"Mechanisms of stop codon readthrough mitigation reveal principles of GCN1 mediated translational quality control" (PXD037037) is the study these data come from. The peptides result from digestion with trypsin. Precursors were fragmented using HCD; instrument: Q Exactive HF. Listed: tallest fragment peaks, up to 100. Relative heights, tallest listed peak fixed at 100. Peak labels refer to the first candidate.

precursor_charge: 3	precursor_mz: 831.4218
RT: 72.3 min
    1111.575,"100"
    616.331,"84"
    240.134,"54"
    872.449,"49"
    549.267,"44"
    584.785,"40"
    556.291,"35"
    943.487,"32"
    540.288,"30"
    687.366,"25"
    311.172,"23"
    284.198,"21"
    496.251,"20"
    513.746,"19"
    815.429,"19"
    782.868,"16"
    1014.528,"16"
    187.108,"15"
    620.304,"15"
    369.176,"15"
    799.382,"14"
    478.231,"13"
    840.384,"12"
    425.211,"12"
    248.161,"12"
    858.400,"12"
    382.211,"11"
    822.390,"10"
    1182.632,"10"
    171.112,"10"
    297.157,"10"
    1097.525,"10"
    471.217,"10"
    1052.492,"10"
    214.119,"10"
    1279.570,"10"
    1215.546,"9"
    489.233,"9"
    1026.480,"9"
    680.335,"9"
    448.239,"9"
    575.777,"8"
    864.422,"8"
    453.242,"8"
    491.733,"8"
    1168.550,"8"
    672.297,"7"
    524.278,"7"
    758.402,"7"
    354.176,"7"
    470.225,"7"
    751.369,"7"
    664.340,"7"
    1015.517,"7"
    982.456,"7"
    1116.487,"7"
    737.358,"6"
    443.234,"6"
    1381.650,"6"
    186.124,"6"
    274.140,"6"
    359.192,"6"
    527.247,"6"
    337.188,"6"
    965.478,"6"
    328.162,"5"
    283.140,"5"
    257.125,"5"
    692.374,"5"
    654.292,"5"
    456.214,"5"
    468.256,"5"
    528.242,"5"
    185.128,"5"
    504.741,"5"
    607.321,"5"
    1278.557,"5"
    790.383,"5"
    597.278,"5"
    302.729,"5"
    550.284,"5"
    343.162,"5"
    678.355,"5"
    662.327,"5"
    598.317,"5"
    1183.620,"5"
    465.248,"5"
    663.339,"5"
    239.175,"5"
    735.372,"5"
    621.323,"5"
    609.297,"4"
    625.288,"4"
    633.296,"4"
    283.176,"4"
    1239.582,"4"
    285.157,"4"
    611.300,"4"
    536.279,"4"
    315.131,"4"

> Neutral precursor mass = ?
2491.244 Da [(m/z − 1.00728) × 3].

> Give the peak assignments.
- y2, 248.161
- y4, 448.239
- y6, 616.331
- y7, 687.366
- y8, 758.402
- y9, 815.429
- y10, 872.449
- y11, 943.487
- y12, 1014.528
- y13, 1111.575
- y13^2+, 556.291
- y14, 1182.632
- b2, 187.108
- b3, 274.140
- b6, 489.233
- b8, 633.296
- b11, 858.400
- b13, 1026.480
- b14, 1097.525
- b15, 1168.550
- b16, 1239.582
- b18, 1381.650
- y3-H2O, 359.192
- y6-H2O, 598.317
- y24-NH3^2+, 965.478
- b4-H2O, 343.162
- b6-H2O, 471.217
- b7-H2O, 528.242
- b9-H2O, 672.297
- b11-H2O, 840.384
- int. AAA, 214.119
- int. APA, 240.134
- int. AAGG, 257.125
- int. AAAA, 285.157
- int. PAAG, 297.157
- int. APAA, 311.172
- int. PAPA, 337.188
- int. PAAGG, 354.176
- int. PAAE, 369.176
- int. PAAAA, 382.211
- int. PAAET, 470.225

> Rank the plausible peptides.
SVSSGAGSGPAPAAAAAAPAAGGAAPAAETK
Assignment confidence: very high, 99%

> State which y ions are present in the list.
y2, y4, y6, y7, y8, y9, y10, y11, y12, y13 and y14.

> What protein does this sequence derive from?
Large ribosomal subunit protein P1 (rplp-1, P91913, Caenorhabditis elegans), residues 62 to 92.

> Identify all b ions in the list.
b2, b3, b6, b8, b11, b13, b14, b15, b16 and b18.

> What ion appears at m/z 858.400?
m/z 858.400 = b11; the first 11 residues (SVSSGAGSGPA), charge 1+.